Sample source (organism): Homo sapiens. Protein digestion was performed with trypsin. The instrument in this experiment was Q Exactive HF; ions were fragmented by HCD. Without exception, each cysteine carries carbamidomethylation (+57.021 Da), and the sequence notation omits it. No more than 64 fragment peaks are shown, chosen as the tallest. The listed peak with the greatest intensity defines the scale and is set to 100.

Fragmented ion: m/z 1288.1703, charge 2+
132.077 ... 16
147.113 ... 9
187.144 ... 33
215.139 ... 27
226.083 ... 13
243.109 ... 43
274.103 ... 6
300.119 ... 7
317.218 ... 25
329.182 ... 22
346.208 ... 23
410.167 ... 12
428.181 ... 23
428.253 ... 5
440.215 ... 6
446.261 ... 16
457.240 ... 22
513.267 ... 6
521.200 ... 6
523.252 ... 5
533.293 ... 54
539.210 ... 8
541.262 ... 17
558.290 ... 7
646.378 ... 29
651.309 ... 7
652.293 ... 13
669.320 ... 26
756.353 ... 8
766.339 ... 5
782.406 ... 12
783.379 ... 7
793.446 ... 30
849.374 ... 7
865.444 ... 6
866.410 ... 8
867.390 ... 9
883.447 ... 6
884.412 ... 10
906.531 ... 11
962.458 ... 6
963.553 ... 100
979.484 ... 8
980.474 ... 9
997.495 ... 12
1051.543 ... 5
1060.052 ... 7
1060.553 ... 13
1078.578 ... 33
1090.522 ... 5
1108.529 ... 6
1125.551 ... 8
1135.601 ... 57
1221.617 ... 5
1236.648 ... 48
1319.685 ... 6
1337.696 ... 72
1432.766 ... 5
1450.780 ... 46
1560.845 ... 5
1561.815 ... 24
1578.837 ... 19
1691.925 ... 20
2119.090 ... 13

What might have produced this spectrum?
TLNQPDSQLQLTTGN(deam)GLFLSEGLK
Chance of being right: 0.99

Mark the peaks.
147.113 y1, 187.144 a2, 215.139 b2, 243.109 int(NQ), 274.103 int(TGN(deam)), 300.119 int(PDS), 317.218 y3, 329.182 b3, 428.181 int(QPDS), 428.253 y4-H2O, 440.215 b4-NH3, 446.261 y4, 457.240 b4, 533.293 y5, 541.262 int(PDSQL), 646.378 y6, 651.309 b6-H2O, 652.293 b6-NH3, 669.320 b6, 756.353 b7, 793.446 y7, 867.390 b8-NH3, 884.412 b8, 906.531 y8, 963.553 y9, 979.484 b9-H2O, 980.474 b9-NH3, 997.495 b9, 1051.543 y20-NH3(2+), 1060.052 y20(2+), 1060.553 y20(2+) iso1, 1078.578 y10, 1108.529 b10-NH3, 1125.551 b10, 1135.601 y11, 1221.617 b11-NH3, 1236.648 y12, 1319.685 y13-H2O, 1337.696 y13, 1432.766 y14-H2O, 1450.780 y14, 1561.815 y15-NH3, 1578.837 y15, 1691.925 y16, 2119.090 y20

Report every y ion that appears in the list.
y1, y3, y4, y5, y6, y7, y8, y9, y10, y11, y12, y13, y14, y15, y16 and y20.